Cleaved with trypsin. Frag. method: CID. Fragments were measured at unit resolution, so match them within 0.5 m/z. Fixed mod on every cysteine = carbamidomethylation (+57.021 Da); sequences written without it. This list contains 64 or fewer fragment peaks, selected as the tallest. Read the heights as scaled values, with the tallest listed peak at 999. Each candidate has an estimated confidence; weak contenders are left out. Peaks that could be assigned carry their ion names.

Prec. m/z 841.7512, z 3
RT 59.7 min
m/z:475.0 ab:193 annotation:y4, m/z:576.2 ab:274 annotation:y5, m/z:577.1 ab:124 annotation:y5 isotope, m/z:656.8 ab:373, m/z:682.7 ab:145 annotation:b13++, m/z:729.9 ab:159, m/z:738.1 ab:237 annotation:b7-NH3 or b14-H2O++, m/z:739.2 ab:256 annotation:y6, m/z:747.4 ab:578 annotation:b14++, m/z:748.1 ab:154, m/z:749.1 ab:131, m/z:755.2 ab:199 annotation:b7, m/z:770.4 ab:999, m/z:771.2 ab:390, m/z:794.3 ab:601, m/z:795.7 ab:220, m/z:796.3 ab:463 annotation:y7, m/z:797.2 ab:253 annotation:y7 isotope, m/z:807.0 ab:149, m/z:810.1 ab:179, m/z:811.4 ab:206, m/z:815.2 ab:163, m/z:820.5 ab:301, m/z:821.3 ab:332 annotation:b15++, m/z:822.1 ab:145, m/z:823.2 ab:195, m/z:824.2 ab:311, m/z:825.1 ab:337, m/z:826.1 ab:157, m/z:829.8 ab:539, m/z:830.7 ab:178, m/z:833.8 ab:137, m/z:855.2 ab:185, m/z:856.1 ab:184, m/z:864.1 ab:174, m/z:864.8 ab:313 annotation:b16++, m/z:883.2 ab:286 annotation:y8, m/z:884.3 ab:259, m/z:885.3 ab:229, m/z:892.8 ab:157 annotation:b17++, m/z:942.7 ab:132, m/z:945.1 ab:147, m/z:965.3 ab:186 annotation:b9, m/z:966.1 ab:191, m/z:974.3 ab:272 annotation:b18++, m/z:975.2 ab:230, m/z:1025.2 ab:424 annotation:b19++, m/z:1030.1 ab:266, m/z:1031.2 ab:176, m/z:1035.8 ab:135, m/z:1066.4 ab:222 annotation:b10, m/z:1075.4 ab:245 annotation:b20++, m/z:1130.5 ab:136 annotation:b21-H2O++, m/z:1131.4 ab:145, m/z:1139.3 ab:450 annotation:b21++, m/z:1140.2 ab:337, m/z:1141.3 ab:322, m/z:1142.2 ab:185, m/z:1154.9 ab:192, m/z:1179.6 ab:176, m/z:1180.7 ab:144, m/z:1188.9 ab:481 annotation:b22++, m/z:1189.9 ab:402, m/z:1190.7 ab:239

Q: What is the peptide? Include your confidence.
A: THTQDATPLTLGQEFSGYTTQVK (high, 99%)

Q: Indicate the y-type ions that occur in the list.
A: y4, y5, y6, y7 and y8.

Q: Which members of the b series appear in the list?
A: b7, b9, b10, b13, b14, b15, b16, b17, b18, b19, b20, b21 and b22.

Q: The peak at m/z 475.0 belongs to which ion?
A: Ion y4 is the peak at m/z 475.0: the last 4 residues (TQVK), charge 1+.

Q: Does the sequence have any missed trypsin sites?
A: There are none.